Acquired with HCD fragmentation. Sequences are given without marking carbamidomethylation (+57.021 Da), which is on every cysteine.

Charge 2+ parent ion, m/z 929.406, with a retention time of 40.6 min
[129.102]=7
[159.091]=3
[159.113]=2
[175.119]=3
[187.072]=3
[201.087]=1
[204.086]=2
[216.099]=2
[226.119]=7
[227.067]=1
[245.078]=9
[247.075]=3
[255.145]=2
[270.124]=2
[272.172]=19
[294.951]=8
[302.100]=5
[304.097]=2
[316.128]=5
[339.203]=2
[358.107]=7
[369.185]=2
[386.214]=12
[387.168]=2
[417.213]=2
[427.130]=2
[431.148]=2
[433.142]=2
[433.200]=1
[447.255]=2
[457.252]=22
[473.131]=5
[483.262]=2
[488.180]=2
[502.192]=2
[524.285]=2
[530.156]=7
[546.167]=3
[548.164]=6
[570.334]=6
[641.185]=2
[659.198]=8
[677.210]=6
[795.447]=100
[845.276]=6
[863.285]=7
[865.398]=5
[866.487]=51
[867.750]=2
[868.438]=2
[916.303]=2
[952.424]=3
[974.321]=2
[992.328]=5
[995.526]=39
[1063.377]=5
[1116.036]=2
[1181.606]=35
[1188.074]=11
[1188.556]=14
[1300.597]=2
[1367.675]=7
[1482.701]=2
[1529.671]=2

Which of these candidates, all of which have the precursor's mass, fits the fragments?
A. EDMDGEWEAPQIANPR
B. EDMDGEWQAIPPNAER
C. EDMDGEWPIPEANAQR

Candidate A. Count the b and y ions that match: 17 for A, 9 for B and 9 for C.

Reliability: 0.99
Peaks accounted for: 175.119 y1+ +R; 272.172 y2+ +P; 386.214 y3+ +N; 457.252 y4+ +A; 570.334 y5+ +I; 795.447 y7+ +PQ; 866.487 y8+ +A; 995.526 y9+ +E; 1181.606 y10+ +W; 1367.675 y12+ +GE; 1482.701 y13+ +D; 245.078 b2+ +ED; 548.164 b5+ +MDG; 677.210 b6+ +E; 863.285 b7+ +W; 992.328 b8+ +E; 1063.377 b9+ +A; 255.145 y2-NH3+; 369.185 y3-NH3+; 227.067 b2-H2O+; 358.107 b3-H2O+; 473.131 b4-H2O+; 530.156 b5-H2O+; 659.198 b6-H2O+; 845.276 b7-H2O+; 974.321 b8-H2O+; 187.072 internal-GE; 201.087 internal-EA; 226.119 internal-PQ; 247.075 internal-DM; 302.100 internal-DGE; 304.097 internal-MDG; 316.128 internal-EW; 339.203 internal-PQI; 387.168 internal-WEA; 433.142 internal-MDGE; 488.180 internal-DGEW; 502.192 internal-GEWE; 524.285 internal-PQIAN; 159.091 imm W